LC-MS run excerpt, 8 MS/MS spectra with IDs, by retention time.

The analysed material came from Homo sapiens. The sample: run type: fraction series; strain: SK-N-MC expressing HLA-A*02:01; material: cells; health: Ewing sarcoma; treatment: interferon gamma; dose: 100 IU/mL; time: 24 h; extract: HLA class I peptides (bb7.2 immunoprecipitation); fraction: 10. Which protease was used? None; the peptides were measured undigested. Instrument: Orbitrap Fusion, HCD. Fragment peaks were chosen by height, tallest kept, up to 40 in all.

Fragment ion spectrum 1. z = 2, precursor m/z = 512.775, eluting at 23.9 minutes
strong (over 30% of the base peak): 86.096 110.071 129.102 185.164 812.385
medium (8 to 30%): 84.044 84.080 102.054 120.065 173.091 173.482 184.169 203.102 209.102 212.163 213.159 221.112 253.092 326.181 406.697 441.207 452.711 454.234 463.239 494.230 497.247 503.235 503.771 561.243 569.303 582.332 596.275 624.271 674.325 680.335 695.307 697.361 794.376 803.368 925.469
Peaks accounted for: 84.044 is Imm-Q-NH3; 84.080 is Imm-K-NH3; 86.096 is Imm-L/I; 110.071 is Imm-H; 185.164 is a2+; 209.102 is internal HA; 213.159 is b2+; 253.092 is internal DH; 326.181 is y3+; 406.697 is y7++; 441.207 is y4+; 454.234 is b8++; 463.239 is y8++; 503.771 is precursor-H2O++; 569.303 is y5+; 680.335 is y6-NH3+; 697.361 is y6+; 794.376 is y7-H2O+; 812.385 is y7+; 925.469 is y8+
Top candidate: VLDQKDHAV (0.99)
Chemical formula: C44H73N13O15 | Order not shown by the fragments: H7-A8

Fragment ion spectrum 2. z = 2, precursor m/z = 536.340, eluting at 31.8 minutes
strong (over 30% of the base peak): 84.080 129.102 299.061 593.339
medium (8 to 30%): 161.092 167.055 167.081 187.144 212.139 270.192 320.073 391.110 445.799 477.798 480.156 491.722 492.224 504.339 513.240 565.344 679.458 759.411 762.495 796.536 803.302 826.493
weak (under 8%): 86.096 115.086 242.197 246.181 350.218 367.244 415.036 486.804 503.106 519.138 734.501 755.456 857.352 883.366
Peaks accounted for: 84.080 is Imm-K-NH3; 86.096 is Imm-L/I; 212.139 is b2-CH4SO+; 246.181 is y2+; 477.798 is b8++; 504.339 is precursor-CH4SO++; 755.456 is b6+; 762.495 is b7-CH4SO+; 796.536 is y7+; 826.493 is b7+
Top candidate: KM(ox)PRLIAKV (0.90)
Chemical formula: C48H90N14O11S | Order not shown by the fragments: K1-M2, P3-I6

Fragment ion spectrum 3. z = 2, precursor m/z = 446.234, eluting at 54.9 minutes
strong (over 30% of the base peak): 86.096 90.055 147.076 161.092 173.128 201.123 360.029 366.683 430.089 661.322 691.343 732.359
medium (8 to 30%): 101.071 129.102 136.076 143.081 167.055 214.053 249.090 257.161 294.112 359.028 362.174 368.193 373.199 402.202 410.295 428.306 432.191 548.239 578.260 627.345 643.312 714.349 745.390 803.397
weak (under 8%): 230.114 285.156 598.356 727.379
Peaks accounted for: 86.096 is Imm-L/I; 90.055 is y1+; 147.076 is y2+; 173.128 is a2+; 201.123 is b2+; 230.114 is y3-CH4SO+; 285.156 is internal IGGG; 294.112 is y3+; 578.260 is y7+; 598.356 is b7+; 627.345 is y8-CH4SO+; 691.343 is y8+; 727.379 is b8-H2O+; 745.390 is b8+
Top candidate: TVIGGGLM(ox)GA (0.99)
Chemical formula: C37H66N10O13S | Order not shown by the fragments: T1-V2, G4-L7

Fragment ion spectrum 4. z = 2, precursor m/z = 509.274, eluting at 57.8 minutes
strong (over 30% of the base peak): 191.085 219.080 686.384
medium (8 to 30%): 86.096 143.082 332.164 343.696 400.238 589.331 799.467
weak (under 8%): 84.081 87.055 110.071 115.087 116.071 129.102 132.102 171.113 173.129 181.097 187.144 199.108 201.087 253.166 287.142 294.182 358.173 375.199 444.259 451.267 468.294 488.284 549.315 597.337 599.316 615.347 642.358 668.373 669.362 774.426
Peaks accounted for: 86.096 is Imm-L/I; 171.113 is internal PT-CO; 181.097 is internal PT-H2O; 191.085 is a2+; 199.108 is internal PT; 201.087 is y2-H2O+; 219.080 is b2+; 332.164 is b3+; 343.696 is y6++; 358.173 is y3-NH3+; 375.199 is y3+; 400.238 is y7++; 468.294 is internal PTLR; 488.284 is y4+; 589.331 is y5+; 597.337 is internal PTLRE; 668.373 is y6-H2O+; 669.362 is y6-NH3+; 686.384 is y6+; 799.467 is y7+
Top candidate: SMLPTLREA (0.99)
Chemical formula: C43H76N12O14S | Order not shown by the fragments: S1-M2, R7-A9

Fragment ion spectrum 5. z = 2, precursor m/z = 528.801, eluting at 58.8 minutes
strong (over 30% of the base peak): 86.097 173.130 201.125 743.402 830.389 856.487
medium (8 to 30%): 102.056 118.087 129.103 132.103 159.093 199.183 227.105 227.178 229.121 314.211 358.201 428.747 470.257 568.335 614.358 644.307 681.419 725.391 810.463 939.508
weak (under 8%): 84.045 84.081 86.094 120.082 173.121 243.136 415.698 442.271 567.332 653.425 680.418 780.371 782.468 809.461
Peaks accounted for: 84.045 is Imm-E-H2O; 84.081 is Imm-K-NH3; 86.097 is Imm-L/I; 102.056 is Imm-E; 132.103 is y1+; 173.130 is a2+; 199.183 is internal LL-CO; 201.125 is b2+; 227.105 is internal PE; 227.178 is internal LL; 243.136 is y2-H2O+; 314.211 is b3+; 358.201 is y3+; 428.747 is y8++; 442.271 is internal LEKA; 614.358 is y6+; 725.391 is y7-H2O+; 743.402 is y7+; 856.487 is y8+
Top candidate: SLLEKAGPEL (0.99)
Chemical formula: C47H81N11O16 | Order not shown by the fragments: S1-L2, K5-G7, P8-E9

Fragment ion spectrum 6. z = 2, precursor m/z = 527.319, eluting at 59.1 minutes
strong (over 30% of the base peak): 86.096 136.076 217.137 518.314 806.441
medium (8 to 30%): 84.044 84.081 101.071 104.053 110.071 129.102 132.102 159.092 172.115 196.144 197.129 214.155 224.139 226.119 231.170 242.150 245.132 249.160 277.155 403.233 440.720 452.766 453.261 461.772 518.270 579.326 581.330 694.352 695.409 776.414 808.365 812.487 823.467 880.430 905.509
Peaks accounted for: 84.044 is Imm-Q-NH3; 84.081 is Imm-K-NH3; 86.096 is Imm-L/I; 101.071 is a1+; 132.102 is y1+; 214.155 is a2+; 224.139 is b2-H2O+; 226.119 is internal PQ; 231.170 is y2+; 242.150 is b2+; 403.233 is b7-H2O++; 452.766 is b8-H2O++; 453.261 is b8-NH3++; 461.772 is b8++; 518.314 is precursor-H2O++; 581.330 is b5-NH3+; 695.409 is b6+; 806.441 is b7-NH3+; 812.487 is y7+; 823.467 is b7+; 905.509 is b8-NH3+
Top candidate: QLLKDPQVL (0.99)
Chemical formula: C48H84N12O14 | Order not shown by the fragments: Q1-L2, L3-P6

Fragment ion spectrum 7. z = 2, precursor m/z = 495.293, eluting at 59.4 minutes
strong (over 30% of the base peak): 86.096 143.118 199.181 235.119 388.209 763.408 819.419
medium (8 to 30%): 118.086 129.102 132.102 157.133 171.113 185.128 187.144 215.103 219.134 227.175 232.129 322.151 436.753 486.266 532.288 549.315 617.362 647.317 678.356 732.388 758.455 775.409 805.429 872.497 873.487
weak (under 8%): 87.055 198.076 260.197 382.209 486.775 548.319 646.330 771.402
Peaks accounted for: 86.096 is Imm-L/I; 87.055 is Imm-N; 118.086 is y1+; 199.181 is a2+; 215.103 is y2-NH3+; 227.175 is b2+; 232.129 is y2+; 235.119 is internal PH; 322.151 is internal PHS; 382.209 is y7++; 436.753 is b8++; 486.775 is precursor-NH3++; 532.288 is internal PHSPI; 548.319 is b5+; 646.330 is internal PHSPIN; 758.455 is b7+; 763.408 is y7+; 872.497 is b8+
Top candidate: ILPHSPINV (0.99)
Chemical formula: C46H76N12O12 | Order not shown by the fragments: P3-S5, P6-I7

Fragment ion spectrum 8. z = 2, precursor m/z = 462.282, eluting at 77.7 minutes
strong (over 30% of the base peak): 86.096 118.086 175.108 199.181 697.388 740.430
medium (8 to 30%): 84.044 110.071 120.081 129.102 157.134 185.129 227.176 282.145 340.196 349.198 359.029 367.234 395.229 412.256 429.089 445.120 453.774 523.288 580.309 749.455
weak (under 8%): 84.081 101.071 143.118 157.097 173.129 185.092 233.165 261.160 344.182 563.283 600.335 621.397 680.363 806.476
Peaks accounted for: 84.044 is Imm-Q-NH3; 86.096 is Imm-L/I; 101.071 is Imm-Q; 118.086 is y1+; 157.097 is y2-H2O+; 175.108 is y2+; 185.092 is internal PS; 199.181 is a2+; 227.176 is b2+; 282.145 is internal PPS; 395.229 is internal IPPS; 523.288 is internal PPSLQ; 580.309 is internal PPSLQG; 600.335 is y6+; 621.397 is b6+; 680.363 is y7-NH3+; 697.388 is y7+; 749.455 is b7+; 806.476 is b8+
Top candidate: LIPPSLQGV (0.99)
Chemical formula: C43H74N10O12 | Order not shown by the fragments: P4-L6